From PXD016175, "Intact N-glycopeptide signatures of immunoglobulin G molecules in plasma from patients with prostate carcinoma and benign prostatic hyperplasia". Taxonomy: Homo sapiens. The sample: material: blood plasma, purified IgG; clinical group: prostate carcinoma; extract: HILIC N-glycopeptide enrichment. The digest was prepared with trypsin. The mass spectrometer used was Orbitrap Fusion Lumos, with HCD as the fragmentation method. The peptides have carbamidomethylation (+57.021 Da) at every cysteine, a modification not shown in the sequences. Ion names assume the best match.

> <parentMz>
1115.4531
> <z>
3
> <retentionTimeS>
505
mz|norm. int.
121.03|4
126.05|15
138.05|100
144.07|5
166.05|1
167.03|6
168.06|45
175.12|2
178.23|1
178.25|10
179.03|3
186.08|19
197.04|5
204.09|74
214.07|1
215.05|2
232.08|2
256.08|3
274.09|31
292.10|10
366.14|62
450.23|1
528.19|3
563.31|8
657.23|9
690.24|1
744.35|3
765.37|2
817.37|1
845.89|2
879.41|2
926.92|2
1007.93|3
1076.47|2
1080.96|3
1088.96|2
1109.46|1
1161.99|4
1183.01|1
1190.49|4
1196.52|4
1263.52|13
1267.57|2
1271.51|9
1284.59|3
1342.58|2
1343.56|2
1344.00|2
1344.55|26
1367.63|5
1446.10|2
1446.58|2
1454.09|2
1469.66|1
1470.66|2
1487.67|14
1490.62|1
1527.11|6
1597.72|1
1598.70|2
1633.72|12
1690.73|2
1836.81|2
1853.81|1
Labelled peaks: 138.05 = HexNAc fragment oxonium, 204.09 = HexNAc oxonium, 366.14 = HexHexNAc oxonium, 168.06 = HexNAc-2H2O oxonium, 274.09 = NeuAc-H2O oxonium, 186.08 = HexNAc-H2O oxonium, 1487.67 = Y1, 292.10 = NeuAc oxonium, 657.23 = HexHexNAcNeuAc oxonium, 563.31 = y5, 144.07 = HexNAc fragment oxonium, 528.19 = Hex2HexNAc oxonium, 744.35 = Y1^2, 1284.59 = Y0, 1007.93 = Y4^2, 765.37 = y7, 1088.96 = Y5^2, 845.89 = Y2^2, 1836.81 = Y2+Fuc, 926.92 = Y3^2, 175.12 = y1, 879.41 = y8, 450.23 = y4, 817.37 = b7-H2O
Putative peptide: YKN(+2059.73)NSDISSTR - very likely, 90%
Monoisotopic mass: 3343.3455 Da
Precursor mass error: -2.4 ppm
Matched intensity: 71%
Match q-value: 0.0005
Protein: Immunoglobulin heavy constant mu (IGHM, P01871)
Position in protein: 44-54
Protein's organism: Homo sapiens
Stretches of unproven order: Y1-N3, S5-D6, S8-T10